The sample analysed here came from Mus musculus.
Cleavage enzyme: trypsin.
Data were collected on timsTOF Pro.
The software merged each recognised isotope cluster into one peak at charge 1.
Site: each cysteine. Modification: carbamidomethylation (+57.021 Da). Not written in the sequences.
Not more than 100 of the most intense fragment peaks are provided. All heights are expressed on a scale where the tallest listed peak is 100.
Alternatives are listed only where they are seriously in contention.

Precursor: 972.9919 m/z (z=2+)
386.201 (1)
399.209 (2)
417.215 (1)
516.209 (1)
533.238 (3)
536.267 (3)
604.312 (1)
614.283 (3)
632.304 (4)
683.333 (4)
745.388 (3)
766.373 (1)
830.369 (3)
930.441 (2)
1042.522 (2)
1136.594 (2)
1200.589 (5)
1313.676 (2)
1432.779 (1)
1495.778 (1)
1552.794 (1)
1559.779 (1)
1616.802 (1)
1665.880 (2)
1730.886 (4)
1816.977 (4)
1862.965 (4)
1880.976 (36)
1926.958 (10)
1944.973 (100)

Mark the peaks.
{"1944.973": "precursor", "1200.589": "y10", "632.304": "b6", "683.333": "y5", "533.238": "b5", "830.369": "y6", "536.267": "y4", "745.388": "b7", "1665.880": "y15-64", "1313.676": "y11", "1136.594": "y10-64", "399.209": "y3", "1042.522": "y8", "1559.779": "y13", "1552.794": "y14-64", "1495.778": "y13-64", "1616.802": "y14", "386.201": "b4", "766.373": "y6-64", "604.312": "a6", "516.209": "b5-17"}

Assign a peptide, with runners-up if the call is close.
TNLGM(ox)VLGTLVM(ox)FHHSR
Probability correct: 99%

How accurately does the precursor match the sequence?
From the calculated m/z, 972.9928, an error of -0.9 ppm follows.